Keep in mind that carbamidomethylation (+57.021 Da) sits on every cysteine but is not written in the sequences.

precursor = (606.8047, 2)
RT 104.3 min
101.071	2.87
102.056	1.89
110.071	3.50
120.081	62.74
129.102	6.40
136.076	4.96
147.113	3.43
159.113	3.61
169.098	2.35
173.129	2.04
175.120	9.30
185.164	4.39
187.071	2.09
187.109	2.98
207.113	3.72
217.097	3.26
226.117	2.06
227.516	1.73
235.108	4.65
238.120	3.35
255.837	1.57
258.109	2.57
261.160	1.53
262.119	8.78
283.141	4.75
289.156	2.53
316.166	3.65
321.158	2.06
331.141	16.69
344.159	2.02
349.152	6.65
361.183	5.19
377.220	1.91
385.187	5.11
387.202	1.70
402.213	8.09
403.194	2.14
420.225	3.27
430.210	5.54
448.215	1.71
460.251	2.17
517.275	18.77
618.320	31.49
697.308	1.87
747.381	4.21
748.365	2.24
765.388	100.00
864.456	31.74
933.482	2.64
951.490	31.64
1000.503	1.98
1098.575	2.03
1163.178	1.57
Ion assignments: 175.120: y1 +R, 361.183: y3 +GE, 460.251: y4 +V, 517.275: y5 +G, 618.320: y6 +T, 765.388: y7 +F, 864.456: y8 +V, 951.490: y9 +S, 262.119: b3 +GGF, 349.152: b4 +S, 448.215: b5 +V, 344.159: y3-NH3, 747.381: y7-H2O, 748.365: y7-NH3, 933.482: y9-H2O, 331.141: b4-H2O, 430.210: b5-H2O, 321.158: a4, 420.225: a5, 159.113: internal SV-CO, 169.098: internal SV-H2O, 187.071: internal GE, 187.109: internal SV, 207.113: internal FS-CO, 217.097: internal FS-H2O, 235.108: internal FS, 102.056: imm(E), 120.081: imm(F)
Matches:
#1 GGFSVFTGVGER - 0.99
PTMs: none
Molecular formula: C54H81N15O17
Monoisotopic mass: 1211.5935 Da
Precursor error: +1.1 ppm
Taxon: Saccharomyces cerevisiae
Observed mass: 1211.595 Da

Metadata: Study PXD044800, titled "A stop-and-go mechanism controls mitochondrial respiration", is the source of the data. Organism of origin: Saccharomyces cerevisiae. Sample conditions: material: mitochondria. Proteins were subjected to digestion with trypsin. For these measurements the instrument was Orbitrap Exploris 480.